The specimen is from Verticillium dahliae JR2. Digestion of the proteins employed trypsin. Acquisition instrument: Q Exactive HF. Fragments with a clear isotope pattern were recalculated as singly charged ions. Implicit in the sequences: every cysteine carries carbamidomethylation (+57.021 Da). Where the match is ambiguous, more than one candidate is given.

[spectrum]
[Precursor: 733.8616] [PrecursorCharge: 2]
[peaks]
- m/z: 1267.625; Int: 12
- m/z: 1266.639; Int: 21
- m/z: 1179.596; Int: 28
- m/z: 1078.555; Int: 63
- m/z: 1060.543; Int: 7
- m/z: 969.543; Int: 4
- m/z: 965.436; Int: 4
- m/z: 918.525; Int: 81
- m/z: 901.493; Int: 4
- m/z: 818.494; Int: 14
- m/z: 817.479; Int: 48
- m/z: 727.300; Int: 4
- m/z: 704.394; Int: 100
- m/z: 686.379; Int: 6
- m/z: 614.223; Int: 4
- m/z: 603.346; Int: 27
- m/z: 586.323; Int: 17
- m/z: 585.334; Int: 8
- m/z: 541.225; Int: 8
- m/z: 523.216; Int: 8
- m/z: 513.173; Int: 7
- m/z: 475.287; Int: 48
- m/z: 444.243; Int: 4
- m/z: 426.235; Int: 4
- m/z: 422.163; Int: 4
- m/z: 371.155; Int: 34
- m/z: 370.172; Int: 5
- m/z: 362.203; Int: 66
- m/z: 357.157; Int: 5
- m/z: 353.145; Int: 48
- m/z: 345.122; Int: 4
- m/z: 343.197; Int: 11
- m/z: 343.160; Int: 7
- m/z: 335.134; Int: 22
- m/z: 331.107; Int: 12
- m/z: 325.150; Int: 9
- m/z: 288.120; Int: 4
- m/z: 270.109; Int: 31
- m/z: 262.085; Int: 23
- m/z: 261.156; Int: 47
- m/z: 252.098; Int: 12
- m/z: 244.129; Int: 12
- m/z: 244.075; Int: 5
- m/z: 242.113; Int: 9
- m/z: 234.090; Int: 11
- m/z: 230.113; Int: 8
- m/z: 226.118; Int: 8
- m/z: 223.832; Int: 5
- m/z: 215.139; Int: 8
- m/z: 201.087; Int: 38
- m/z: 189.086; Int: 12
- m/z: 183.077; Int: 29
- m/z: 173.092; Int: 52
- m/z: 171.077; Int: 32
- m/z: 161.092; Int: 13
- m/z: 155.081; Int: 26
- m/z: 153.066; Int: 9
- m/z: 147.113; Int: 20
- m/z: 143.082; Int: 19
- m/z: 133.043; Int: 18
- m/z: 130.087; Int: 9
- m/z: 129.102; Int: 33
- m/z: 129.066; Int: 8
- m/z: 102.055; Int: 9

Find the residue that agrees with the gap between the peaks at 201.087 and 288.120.
Spacing 87.033 -> serine (S), residue mass 87.032.

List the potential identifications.
EASTCTLTQLTNK [99%]

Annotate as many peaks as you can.
102.055 (a1) | 129.102 (y1-18) | 130.087 (y1-17) | 133.043 (imm C(cam)) | 147.113 (y1) | 161.092 (int ST-28) | 171.077 (int ST-18) | 173.092 (a2) | 183.077 (b2-18) | 189.086 (int ST) | 201.087 (b2) | 215.139 (int TL) | 230.113 (int TQ) | 234.090 (int TC-28) | 244.075 (int TC-18) | 244.129 (y2-17) | 261.156 (y2) | 262.085 (int TC) | 270.109 (b3-18) | 288.120 (b3) | 343.197 (int LTQ) | 362.203 (y3) | 371.155 (b4-18) | 444.243 (int TLTQ) | 475.287 (y4) | 585.334 (y5-18) | 586.323 (y5-17) | 603.346 (y5) | 686.379 (y6-18) | 704.394 (y6) | 817.479 (y7) | 901.493 (y8-17) | 918.525 (y8) | 1060.543 (y9-18) | 1078.555 (y9) | 1179.596 (y10) | 1266.639 (y11)

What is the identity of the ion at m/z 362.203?
That's y3 at m/z 362.203, in other words the last 3 residues (TNK), charge 1+.

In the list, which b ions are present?
b2 and b3.